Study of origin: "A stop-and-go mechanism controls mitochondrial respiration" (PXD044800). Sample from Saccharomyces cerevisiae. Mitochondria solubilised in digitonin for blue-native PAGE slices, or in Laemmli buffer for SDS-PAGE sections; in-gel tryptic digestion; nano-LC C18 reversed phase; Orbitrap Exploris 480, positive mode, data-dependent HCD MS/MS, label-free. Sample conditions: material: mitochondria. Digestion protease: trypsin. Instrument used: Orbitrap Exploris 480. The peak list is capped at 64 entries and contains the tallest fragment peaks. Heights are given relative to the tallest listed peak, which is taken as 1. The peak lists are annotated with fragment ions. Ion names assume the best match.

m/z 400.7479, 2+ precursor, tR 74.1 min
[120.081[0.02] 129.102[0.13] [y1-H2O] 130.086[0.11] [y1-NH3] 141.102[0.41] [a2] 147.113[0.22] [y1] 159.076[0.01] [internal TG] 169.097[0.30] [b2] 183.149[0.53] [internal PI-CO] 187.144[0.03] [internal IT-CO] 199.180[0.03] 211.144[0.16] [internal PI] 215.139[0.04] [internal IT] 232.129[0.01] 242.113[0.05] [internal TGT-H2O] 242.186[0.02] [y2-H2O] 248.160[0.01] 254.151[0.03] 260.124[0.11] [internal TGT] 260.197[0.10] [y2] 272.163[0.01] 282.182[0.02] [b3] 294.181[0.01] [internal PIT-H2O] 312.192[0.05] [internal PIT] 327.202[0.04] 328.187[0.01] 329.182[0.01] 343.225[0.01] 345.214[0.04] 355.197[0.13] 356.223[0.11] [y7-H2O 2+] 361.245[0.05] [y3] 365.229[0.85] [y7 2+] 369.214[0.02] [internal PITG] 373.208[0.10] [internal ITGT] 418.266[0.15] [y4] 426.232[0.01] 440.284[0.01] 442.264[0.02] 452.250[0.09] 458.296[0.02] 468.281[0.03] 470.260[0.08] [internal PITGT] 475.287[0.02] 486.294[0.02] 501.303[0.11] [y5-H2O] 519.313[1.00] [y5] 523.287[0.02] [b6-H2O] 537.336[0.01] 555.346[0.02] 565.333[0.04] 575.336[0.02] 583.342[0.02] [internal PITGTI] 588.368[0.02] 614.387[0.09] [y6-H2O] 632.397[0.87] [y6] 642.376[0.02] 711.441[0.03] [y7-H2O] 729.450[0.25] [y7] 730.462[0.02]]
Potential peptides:
#1 APITGTIK [0.99]
Modifications: none | Monoisotopic mass: 799.4804 Da | Bond coverage: 7 of 7 | Species: Saccharomyces cerevisiae | Precursor neutral mass: 799.481 Da | Order taken from the database: none